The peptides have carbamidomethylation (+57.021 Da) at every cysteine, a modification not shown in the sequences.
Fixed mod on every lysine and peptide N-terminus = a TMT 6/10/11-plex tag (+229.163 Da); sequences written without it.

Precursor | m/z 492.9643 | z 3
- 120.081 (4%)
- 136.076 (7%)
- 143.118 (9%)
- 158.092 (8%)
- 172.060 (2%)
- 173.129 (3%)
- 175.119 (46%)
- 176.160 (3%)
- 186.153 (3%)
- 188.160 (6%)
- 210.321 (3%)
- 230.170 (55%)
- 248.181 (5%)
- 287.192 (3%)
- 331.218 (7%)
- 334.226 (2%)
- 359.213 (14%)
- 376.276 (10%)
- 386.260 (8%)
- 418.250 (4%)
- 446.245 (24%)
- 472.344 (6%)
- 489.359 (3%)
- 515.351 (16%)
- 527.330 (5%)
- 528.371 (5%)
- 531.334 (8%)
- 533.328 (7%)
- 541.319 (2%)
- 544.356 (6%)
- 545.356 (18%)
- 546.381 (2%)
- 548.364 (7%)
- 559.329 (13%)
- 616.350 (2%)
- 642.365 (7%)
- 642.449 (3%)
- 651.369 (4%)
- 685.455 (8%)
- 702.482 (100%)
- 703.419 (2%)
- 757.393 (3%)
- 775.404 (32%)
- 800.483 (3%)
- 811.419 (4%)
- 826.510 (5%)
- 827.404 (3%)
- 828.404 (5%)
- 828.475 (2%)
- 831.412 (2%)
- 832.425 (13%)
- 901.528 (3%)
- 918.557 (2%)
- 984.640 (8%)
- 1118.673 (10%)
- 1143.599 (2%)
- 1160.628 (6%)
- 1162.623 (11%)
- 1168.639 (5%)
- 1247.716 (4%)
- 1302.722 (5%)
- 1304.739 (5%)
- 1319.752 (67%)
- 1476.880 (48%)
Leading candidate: ESLTDGIKR (99%)
Mods: only the fixed ones | Chemical formula: C58[13C]8H115N15[15N]2O20 | Calculated monoisotopic mass: 1475.8713 Da | Matched intensity: 62% | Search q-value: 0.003
Identified fragments: 175.12 [y1]; 702.48 [y4]; 918.56 [y6]; 1118.67 [y8]; 359.21 [b1]; 446.25 [b2]; 559.33 [b3]; 775.40 [b5]; 832.43 [b6]; 158.09 [y1-17]; 515.35 [y2-17]; 685.46 [y4-17]; 800.48 [y5-17]; 901.53 [y6-17]; 541.32 [b3-18]; 642.37 [b4-18]; 757.39 [b5-18]; 331.22 [a1]; 418.25 [a2]; 531.33 [a3]; 1476.88 [precursor]; 528.37 [GIK internal]; 230.17 [cleaved tag]

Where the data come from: Experimental condition: organism: Eulimnogammarus cyaneus; material: whole body; mixed conditions: heat shock (24.6 °C, 24 h), control 6 °C before and after exposition, pooled reference. Proteins were cut into peptides with trypsin. Measurements were performed with Q Exactive as the instrument. Note that fragments of known charge are reported as if singly charged.